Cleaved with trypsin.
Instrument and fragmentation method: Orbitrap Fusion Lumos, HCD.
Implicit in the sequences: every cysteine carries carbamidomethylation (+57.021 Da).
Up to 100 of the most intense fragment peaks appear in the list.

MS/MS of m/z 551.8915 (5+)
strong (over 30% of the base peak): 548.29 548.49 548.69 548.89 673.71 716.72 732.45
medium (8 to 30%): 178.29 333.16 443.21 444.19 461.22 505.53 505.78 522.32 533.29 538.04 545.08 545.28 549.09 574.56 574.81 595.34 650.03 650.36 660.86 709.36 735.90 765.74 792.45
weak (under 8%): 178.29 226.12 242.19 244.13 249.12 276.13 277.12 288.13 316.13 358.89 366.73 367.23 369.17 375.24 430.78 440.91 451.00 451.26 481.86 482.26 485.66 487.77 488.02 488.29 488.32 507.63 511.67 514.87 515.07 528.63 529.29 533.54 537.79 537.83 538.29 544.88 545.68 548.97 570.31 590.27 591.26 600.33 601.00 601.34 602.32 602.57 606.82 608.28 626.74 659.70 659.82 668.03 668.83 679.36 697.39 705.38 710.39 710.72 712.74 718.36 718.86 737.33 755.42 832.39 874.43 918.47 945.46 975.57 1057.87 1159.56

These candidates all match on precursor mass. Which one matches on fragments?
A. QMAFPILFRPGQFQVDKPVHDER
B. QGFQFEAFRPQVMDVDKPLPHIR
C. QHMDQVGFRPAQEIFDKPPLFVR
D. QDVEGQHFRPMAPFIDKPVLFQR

Which one? B, QGFQFEAFRPQVMDVDKPLPHIR.

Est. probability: 0.99
Fragment matches: 226.12 -> int(PQ), 244.13 -> int(DK), 249.12 -> int(FE-CO), 276.13 -> int(FQ), 277.12 -> int(FE), 316.13 -> b3-NH3, 333.16 -> b3, 358.89 -> y9^3, 366.73 -> y6^2, 430.78 -> y7^2, 440.91 -> y11^3, 443.21 -> b4-H2O, 444.19 -> b4-NH3, 461.22 -> b4, 488.29 -> y8^2, 514.87 -> y21^5, 515.07 -> y21^5 M+1, 522.32 -> y4, 529.29 -> int(FRPQ), 537.83 -> y9^2, 548.29 -> p-H2O^5, 548.49 -> p-NH3^5, 548.69 -> p-NH3^5 M+1, 548.89 -> p-NH3^5 M+2, 548.97 -> y14^3, 549.09 -> p-NH3^5 M+3, 590.27 -> b5-H2O, 591.26 -> b5-NH3, 595.34 -> y10^2, 601.00 -> y15^3, 601.34 -> y15^3 M+1, 608.28 -> b5, 650.03 -> y16^3, 650.36 -> y16^3 M+1, 659.82 -> b11-H2O^2, 660.86 -> y11^2, 668.83 -> b11^2, 673.71 -> y17^3, 709.36 -> b12-H2O^2, 710.39 -> y12^2, 716.72 -> y18^3, 718.36 -> b12^2, 718.86 -> b12^2 M+1, 732.45 -> y6, 737.33 -> b6, 765.74 -> y19^3, 832.39 -> b14-H2O^2, 975.57 -> y8